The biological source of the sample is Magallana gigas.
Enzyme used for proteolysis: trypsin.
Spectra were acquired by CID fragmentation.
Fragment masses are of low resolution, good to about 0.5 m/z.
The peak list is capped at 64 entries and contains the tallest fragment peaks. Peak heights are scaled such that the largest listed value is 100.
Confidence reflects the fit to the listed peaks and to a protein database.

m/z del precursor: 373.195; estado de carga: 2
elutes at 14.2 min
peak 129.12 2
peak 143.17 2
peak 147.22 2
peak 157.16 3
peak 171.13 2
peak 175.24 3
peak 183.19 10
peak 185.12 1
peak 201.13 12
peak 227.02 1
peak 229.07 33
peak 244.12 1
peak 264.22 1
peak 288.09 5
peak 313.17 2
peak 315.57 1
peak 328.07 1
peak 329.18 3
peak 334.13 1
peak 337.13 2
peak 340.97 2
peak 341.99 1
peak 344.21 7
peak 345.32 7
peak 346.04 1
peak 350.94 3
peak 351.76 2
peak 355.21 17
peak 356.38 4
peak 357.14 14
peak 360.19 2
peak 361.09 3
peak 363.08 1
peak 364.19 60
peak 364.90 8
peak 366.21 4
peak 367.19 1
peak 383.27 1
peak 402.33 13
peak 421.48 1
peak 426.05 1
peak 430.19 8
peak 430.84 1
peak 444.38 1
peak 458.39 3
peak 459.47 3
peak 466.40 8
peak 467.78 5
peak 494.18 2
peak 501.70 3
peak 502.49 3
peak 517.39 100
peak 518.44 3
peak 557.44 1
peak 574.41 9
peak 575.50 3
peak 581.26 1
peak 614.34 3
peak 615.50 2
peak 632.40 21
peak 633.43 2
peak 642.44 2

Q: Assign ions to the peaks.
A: 175.24 = y1, 345.32 = y3, 402.33 = y4, 517.39 = y5, 632.40 = y6, 229.07 = b2, 344.21 = b3, 458.39 = b5, 157.16 = y1-H2O, 614.34 = y6-H2O, 201.13 = a2, 364.19 = p-H2O²⁺, 518.44 = y5 iso1, 633.43 = y6 iso1

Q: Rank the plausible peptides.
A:
- LDDGGLR, 99%

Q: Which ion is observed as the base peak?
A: m/z 517.39, ion y5, the last 5 residues (DGGLR), charge 1+.

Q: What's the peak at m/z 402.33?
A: m/z 402.33 is identified as y4, representing the last 4 residues (GGLR), charge 1+.

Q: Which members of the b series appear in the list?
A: b2, b3 and b5.

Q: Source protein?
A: Aminopeptidase N (A0A8W8MFB7), residues 2381 to 2387; number of other genes with the same peptide: 1.